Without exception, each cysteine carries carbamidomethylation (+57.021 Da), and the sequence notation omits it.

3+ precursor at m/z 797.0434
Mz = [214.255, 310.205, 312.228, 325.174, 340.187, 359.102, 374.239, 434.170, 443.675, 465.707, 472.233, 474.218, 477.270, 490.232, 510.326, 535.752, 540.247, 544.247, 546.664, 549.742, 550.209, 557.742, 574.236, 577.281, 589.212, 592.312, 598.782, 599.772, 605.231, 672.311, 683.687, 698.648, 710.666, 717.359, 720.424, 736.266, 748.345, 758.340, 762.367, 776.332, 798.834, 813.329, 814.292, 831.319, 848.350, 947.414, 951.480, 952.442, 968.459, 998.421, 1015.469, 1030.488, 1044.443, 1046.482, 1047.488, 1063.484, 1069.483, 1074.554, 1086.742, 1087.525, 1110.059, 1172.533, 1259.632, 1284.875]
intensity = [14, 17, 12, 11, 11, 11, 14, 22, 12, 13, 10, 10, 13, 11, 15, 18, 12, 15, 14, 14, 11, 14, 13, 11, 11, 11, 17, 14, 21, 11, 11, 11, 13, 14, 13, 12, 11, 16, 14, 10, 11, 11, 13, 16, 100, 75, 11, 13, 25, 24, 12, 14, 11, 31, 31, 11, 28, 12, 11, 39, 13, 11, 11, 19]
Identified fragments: y_7 (848.350), y_8 (947.414), y_9 (1046.482), y_9 isotope (1047.488), y_7-NH3 (831.319), y_8-NH3++ (465.707), internal-LVV (312.228), y_18-NH3++ (1063.484), y_4 (490.232), b_8 (1044.443), y_8++ (474.218), y_4-H2O (472.233)
Call: FVPFDQM[+15.9949]YSLVVVEDNNSNR
Assignment confidence: 90%
Mods: oxidation on M7 | Theoretical neutral mass: 2388.1056 Da | Bonds covered: 5 of 19

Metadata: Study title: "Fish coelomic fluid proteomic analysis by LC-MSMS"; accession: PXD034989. Digestion: trypsin. The spectra were recorded on timsTOF Pro.